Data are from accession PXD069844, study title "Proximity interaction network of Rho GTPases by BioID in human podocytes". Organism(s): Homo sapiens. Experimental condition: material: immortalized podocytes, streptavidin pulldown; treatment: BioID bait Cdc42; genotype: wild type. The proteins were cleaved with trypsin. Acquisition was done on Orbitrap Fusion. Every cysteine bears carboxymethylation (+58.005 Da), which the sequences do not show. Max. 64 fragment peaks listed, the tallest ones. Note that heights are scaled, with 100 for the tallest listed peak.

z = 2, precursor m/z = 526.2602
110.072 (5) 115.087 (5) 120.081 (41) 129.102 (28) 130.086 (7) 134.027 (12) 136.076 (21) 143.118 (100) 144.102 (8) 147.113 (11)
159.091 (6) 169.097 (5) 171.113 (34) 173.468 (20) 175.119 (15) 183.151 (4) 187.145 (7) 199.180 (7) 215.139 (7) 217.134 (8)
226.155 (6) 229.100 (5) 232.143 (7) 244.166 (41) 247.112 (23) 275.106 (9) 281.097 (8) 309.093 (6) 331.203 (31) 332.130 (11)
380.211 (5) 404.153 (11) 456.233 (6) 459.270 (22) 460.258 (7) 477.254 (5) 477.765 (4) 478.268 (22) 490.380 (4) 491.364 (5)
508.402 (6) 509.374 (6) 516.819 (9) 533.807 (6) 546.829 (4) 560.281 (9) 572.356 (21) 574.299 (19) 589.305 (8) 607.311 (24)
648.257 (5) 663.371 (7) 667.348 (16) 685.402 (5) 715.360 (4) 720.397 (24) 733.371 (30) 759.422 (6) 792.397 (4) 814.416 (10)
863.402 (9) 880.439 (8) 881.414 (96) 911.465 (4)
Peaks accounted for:
ion	m/z
y1	147.113
y2	244.166
y3	331.203
y4	478.268
y5	607.311
y6	720.397
y7	881.414
b2	171.113
b3	332.130
y1-18	129.102
y1-17	130.086
y2-18	226.155
y4-18	460.258
y5-18	589.305
y7-18	863.402
a2	143.118
int. CL-28	247.112
int. CL	275.106
int. CLE	404.153
immonium F	120.081
Top hit: AVCLEFSPK
Posterior probability: 0.99
Formula: C47H74N10O15S | Theoretical neutral mass: 1050.5056 Da | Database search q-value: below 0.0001 | From protein: Eukaryotic translation initiation factor 2A (EIF2A, Q9BY44) | Residues: 78-86 | Species: Homo sapiens | Measured neutral mass: 1050.506 Da
Looks chimeric with: GDFCIQVGR (2+), giving y1 175.119, y2 232.143, y4 459.270, y5 572.356, y6 733.371, y7 880.439